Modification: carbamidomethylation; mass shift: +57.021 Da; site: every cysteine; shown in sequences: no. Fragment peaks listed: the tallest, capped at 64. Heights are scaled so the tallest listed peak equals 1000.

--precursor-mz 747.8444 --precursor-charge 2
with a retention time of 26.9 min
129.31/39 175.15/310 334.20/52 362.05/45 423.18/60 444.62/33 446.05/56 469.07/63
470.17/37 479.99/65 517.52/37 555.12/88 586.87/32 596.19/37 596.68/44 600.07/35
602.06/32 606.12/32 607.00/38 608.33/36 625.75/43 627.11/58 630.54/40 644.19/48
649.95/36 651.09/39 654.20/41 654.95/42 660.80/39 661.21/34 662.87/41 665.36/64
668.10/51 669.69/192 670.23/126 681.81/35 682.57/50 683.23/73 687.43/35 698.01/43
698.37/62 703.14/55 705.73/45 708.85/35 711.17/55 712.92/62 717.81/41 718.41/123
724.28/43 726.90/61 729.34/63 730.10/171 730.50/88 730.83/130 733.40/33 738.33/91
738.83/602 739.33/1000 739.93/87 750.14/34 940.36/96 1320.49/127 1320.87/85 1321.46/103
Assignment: RHESEEGDSHRR
Certainty: good
Elemental formula: C57H91N25O23
Calculated monoisotopic mass: 1493.6720 Da
Bond coverage: 5 of 11
Protein: Pre-mRNA 3'-end-processing factor FIP1 (Fip1l1, Q9D824)
Protein positions: 538-549
Fragment matches:
175.15: y1
423.18: b3
555.12: y4
669.69: y11++
670.23: y5
738.83: parent-H2O++
750.14: b6-H2O
940.36: b8
1320.49: b11

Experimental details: Taxon: Mus musculus. Proteolysis: trypsin. Run on Orbitrap Fusion Lumos, fragmented with HCD. Fragment masses are of low resolution, good to about 0.5 m/z.